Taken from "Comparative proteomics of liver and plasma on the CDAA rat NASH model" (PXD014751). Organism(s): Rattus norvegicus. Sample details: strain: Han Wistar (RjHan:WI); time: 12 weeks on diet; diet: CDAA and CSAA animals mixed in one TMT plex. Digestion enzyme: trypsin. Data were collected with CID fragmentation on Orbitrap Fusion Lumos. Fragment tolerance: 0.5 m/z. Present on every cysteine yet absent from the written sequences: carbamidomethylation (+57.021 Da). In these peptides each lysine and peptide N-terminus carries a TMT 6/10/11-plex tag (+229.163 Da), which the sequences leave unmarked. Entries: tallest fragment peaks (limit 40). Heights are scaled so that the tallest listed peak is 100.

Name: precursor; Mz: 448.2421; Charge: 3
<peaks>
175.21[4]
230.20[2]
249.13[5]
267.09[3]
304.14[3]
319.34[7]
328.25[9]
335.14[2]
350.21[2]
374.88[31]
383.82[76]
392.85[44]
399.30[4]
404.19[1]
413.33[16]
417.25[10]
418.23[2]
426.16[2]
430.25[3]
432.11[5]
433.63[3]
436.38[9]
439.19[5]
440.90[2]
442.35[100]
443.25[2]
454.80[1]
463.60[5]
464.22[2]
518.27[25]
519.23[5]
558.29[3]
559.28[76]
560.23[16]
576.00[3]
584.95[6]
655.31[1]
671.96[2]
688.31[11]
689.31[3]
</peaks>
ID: TLDEHTLER [very high]
Theoretical neutral mass: 1341.7091 Da | Backbone bonds with an ion: 6 of 8 | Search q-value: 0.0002
Fragment matches: 175.21 [y1], 304.14 [y2], 328.25 [y5++], 383.82 [y6-H2O++], 392.85 [y6++], 399.30 [y3-H2O], 413.33 [b5++], 417.25 [y3], 418.23 [y3 13C], 442.35 [prec-H2O+++], 518.27 [y4], 519.23 [y4 13C], 559.28 [b3], 560.23 [b3 13C], 584.95 [b8++], 655.31 [y5], 688.31 [b4], 689.31 [b4 13C]